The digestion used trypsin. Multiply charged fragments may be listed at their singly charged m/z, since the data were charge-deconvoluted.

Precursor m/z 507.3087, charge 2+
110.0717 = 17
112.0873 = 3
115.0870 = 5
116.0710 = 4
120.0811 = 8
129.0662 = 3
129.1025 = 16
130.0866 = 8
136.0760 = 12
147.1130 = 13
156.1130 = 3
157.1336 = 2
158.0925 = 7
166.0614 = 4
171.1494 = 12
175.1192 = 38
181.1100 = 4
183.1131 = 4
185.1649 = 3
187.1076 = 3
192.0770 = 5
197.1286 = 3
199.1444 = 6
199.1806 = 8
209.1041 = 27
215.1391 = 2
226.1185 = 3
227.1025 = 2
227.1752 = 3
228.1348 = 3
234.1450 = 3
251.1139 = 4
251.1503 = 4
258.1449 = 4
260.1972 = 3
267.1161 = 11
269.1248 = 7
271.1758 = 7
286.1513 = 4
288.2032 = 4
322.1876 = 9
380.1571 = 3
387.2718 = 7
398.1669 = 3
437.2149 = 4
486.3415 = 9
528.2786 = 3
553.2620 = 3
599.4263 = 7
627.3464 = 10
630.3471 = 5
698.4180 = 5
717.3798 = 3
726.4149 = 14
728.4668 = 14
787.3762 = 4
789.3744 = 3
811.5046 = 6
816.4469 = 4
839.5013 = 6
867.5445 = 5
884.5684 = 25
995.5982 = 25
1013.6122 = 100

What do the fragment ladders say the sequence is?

The precursor ion at m/z 507.3087 carries charge 2+, so its neutral mass is 1012.603 Da.

y series, read from the C-terminus, starting from water plus a proton (19.018):
y1 175.1192: +156.1014 = R
y2 288.2032: +113.0840 = L/I
y3 387.2718: +99.0686 = V
y4 486.3415: +99.0697 = V
y5 599.4263: +113.0848 = L/I
y6 728.4668: +129.0405 = E
y7 884.5684: +156.1016 = R
Going from the last y ion to the whole peptide (MH+): 129.04 = E

In the b series, reading runs from the N-terminus and begins at a proton (1.007):
b2 286.1513: +285.1440 = a mass that would fit E + R, or V + W
b4 528.2786: +242.1273 = a mass that would fit E + L/I, or K + N
b5 627.3464: +99.0678 = V
b6 726.4149: +99.0685 = V
b7 839.5013: +113.0864 = L/I
Subtracting water and the last b ion from MH+: 156.10 = R

The peptide comes out as EREIVVLR, calculated mass 1012.603 Da. The ladders do not distinguish L from I.

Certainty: 99%
Peak annotations: 1013.6122 [precursor]; 175.1192 [y1]; 884.5684 [y7]; 728.4668 [y6]; 726.4149 [b6]; 627.3464 [b5]; 486.3415 [y4]; 158.0925 [y1-NH3]; 271.1758 [y2-NH3]; 599.4263 [y5]; 269.1248 [b2-NH3]; 387.2718 [y3]; 839.5013 [b7]; 811.5046 [a7]; 867.5445 [y7-NH3]; 698.4180 [a6]; 288.2032 [y2]; 286.1513 [b2]; 112.0873 [Imm-R-NH3]; 528.2786 [b4]; 398.1669 [b3-NH3]